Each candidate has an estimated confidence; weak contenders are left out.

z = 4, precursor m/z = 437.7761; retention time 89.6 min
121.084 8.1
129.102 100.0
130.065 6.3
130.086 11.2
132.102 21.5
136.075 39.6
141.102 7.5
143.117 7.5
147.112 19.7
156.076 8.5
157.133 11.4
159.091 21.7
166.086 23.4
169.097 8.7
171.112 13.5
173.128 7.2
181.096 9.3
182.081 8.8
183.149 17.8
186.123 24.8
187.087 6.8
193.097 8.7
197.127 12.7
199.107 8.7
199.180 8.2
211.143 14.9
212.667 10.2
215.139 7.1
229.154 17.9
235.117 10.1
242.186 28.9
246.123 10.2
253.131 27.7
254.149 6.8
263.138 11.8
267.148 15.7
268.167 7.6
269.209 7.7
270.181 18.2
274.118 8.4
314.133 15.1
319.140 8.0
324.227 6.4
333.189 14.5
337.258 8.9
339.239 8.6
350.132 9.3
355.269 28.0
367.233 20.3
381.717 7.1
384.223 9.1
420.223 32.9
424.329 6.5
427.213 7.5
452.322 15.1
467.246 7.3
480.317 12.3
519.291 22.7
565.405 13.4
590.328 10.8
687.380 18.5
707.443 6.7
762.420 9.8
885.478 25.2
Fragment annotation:
mz,ion
129.10,y1-H2O
420.22,y3
242.19,b2
355.27,b3
885.48,y8
519.29,y4
159.09,imm(W)
147.11,y1
687.38,y6
452.32,b4
333.19,y2
565.41,b5
130.09,y1-NH3
590.33,y5
384.22,internal GKPT
337.26,b3-H2O
339.24,internal KIP
268.17,internal PAV
424.33,a4
324.23,internal IPI
Peptide call: LKIPIIGKPTPAVSWK
Reliability: 0.99
Could also be: none
Formula: C85H142N20O19; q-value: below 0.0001; Neutral mass: 1747.075 Da; Order taken from the database: L1-K2, I6-K8, P9-T10

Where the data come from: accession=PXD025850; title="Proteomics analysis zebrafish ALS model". Sample organism: Danio rerio. Conditions of this sample: material: whole larvae; time: 6 days post fertilization. The peptides come from proteins digested with trypsin. Spectra from Q Exactive.